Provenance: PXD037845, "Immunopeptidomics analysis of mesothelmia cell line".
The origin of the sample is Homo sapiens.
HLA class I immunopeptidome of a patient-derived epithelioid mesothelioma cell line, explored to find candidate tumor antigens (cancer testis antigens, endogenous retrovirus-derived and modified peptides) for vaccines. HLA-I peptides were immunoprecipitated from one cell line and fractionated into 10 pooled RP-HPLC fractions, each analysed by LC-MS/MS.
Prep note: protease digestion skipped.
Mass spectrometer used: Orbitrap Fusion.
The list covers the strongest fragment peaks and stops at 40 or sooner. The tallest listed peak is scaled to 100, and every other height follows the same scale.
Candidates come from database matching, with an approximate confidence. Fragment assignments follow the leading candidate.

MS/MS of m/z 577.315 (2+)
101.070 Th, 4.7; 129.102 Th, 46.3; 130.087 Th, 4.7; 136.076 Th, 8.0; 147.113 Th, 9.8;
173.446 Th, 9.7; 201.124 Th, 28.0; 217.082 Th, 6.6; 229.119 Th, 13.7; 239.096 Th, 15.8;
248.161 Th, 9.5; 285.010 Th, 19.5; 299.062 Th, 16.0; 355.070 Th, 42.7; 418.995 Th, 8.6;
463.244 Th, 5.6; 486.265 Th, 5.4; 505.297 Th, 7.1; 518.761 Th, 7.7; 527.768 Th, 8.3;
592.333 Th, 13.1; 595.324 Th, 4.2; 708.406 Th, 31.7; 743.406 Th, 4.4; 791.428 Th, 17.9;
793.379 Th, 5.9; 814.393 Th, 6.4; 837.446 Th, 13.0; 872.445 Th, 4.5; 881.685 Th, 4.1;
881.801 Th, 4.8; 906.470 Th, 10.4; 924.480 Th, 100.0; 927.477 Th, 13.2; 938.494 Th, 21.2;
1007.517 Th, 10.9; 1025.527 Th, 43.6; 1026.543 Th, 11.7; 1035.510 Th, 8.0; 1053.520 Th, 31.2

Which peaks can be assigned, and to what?
y(1) +K at 147.11, y(2) +T at 248.16, y(5) +SGL at 505.30, y(6) +S at 592.33, y(8) +AQ at 791.43, y(9) +F at 938.49, y(10) +S at 1025.53, b(8) at 793.38, b(9) +L at 906.47, b(10) +T at 1007.52, y(1)-H2O at 129.10, y(1)-NH3 at 130.09, Imm-Q at 101.07

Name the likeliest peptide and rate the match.
KSFAQSSGLTK
Assignment confidence: very high